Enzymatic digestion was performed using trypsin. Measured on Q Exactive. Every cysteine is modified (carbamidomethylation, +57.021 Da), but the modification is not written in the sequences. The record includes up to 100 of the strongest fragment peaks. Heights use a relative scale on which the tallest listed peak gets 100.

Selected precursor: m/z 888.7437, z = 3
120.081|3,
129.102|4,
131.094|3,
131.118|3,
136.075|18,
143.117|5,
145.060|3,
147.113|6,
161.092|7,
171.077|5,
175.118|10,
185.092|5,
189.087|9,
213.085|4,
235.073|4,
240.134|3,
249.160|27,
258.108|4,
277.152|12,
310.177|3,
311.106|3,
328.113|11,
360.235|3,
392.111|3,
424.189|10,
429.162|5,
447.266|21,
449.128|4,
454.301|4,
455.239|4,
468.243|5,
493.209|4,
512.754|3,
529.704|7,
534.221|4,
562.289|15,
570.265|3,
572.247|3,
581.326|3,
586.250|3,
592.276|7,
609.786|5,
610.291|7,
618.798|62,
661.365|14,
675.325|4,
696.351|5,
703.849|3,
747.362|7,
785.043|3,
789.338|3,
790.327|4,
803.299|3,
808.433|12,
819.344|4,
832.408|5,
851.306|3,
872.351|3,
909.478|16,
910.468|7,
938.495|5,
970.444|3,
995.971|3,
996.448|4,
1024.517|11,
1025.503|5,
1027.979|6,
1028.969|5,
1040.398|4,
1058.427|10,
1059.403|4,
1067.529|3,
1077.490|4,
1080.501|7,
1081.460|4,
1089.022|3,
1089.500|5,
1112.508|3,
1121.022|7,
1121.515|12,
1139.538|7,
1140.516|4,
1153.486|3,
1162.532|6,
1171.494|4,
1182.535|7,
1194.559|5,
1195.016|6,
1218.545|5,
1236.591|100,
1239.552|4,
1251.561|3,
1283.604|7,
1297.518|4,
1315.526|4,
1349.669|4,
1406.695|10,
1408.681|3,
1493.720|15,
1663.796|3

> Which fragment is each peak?
120.08	immonium F
136.08	immonium Y
145.06	SG internal
175.12	y1+
185.09	PD-CO internal
213.09	PD internal
235.07	M(ox)S internal
249.16	a2+
277.15	b2+
311.11	YM(ox) internal
328.11	PDD internal
360.24	y3+
392.11	DM(ox)E internal
424.19	b3+
429.16	PDDT internal
447.27	y4+
455.24	y8++
493.21	b4-H2O+
512.75	y9++
562.29	y5+
570.27	y10++
592.28	b5-H2O+
609.79	y11-H2O++
610.29	b5+
618.80	y11++
661.37	y6+
675.33	y12++
703.85	y13++
747.36	y14++
808.43	y7+
832.41	y16++
872.35	b7+
909.48	y8+
970.44	y18++
995.97	y19-CH4SO++
1024.52	y9+
1027.98	y19++
1040.40	b9-H2O+
1058.43	b9+
1077.49	y20++
1089.02	y21-CH4SO++
1112.51	y21-NH3++
1121.02	y21++
1121.52	y10-H2O+
1139.54	y10+
1153.49	b10-H2O+
1162.53	y22-CH4SO++
1171.49	b10+
1194.56	y22++
1236.59	y11+
1251.56	b12-CH4SO+
1297.52	b12-H2O+
1349.67	y12+
1406.70	y13+
1493.72	y14+
1663.80	y16+

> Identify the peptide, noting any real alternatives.
1. LYM(ox)SVDM(ox)EGISGLPDDTFVDSGKR [almost certain, 99%]

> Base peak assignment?
That peak, m/z 1236.591, is y11+: the last 11 residues (PDDTFVDSGKR), charge 1+.

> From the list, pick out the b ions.
b2, b3, b5, b7, b9 and b10.

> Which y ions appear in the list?
y1, y3, y4, y5, y6, y7, y8, y9, y10, y11, y12, y13, y14, y16, y18, y19, y20, y21 and y22.

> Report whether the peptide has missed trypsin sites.
Yes, 1: after K23.